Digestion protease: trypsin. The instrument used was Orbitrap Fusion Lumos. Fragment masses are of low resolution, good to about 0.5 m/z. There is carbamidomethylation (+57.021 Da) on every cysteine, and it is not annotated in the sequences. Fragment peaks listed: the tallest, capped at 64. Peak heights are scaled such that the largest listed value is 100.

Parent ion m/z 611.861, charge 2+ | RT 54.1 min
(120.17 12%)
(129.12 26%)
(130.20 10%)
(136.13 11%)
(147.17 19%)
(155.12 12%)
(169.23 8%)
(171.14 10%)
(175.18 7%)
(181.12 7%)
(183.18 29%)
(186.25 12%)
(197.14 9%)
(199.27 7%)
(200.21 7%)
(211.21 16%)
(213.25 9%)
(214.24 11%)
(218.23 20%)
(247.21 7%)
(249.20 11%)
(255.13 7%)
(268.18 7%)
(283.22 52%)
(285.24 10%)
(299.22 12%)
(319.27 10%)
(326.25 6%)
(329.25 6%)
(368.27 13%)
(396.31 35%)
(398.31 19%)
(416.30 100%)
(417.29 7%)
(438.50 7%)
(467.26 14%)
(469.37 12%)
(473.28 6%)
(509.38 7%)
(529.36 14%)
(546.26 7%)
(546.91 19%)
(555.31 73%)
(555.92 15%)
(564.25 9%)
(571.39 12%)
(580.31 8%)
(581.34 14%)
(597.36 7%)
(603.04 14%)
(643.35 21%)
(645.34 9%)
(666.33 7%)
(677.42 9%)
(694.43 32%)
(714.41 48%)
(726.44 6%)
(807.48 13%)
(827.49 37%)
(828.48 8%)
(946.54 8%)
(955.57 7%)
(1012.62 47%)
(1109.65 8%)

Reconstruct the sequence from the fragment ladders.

Precursor: m/z 611.861; charge: 2+; neutral mass: 1221.707 Da.

From a start of water plus a proton (19.018), the y ions read from the C-terminal end:
y1 147.17: +128.15 = K/Q
y2 218.23: +71.06 = A
y3 319.27: +101.04 = T
y4 416.30: +97.03 = P
y5 529.36: +113.06 = L/I
y6 643.35: +113.99 = N
y7 714.41: +71.06 = A
y8 827.49: +113.08 = L/I
y9 955.57: +128.08 = K/Q
y10 1012.62: +57.05 = G
y11 1109.65: +97.03 = P
From the last y ion to the intact peptide (MH+): 113.06 = L/I

b series, N-terminal residue first, counted from a proton (1.007):
b2 211.21: +210.20 = a gap that fits L/I + P (order open)
b3 268.18: +56.97 = G
b4 396.31: +128.13 = K/Q
b5 509.38: +113.07 = L/I
b6 580.31: +70.93 = A
b7 694.43: +114.12 = N
b8 807.48: +113.05 = L/I

The matching sequence is LPGQLANIPTAK, which has a calculated mass of 1221.708 Da. Telling L from I or K from Q takes more than these masses.

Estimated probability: 0.99
Peak annotations: 129.12 is y1-H2O, 147.17 is y1, 183.18 is a2, 200.21 is y2-H2O, 211.21 is b2, 218.23 is y2, 268.18 is b3, 319.27 is y3, 368.27 is a4, 396.31 is b4, 398.31 is y4-H2O, 416.30 is y4, 417.29 is y4 13C, 509.38 is b5, 529.36 is y5, 555.31 is y11 2+, 580.31 is b6, 603.04 is precursor-H2O 2+, 643.35 is y6, 677.42 is b7-NH3, 694.43 is b7, 714.41 is y7, 807.48 is b8, 827.49 is y8, 828.48 is y8 13C, 955.57 is y9, 1012.62 is y10, 1109.65 is y11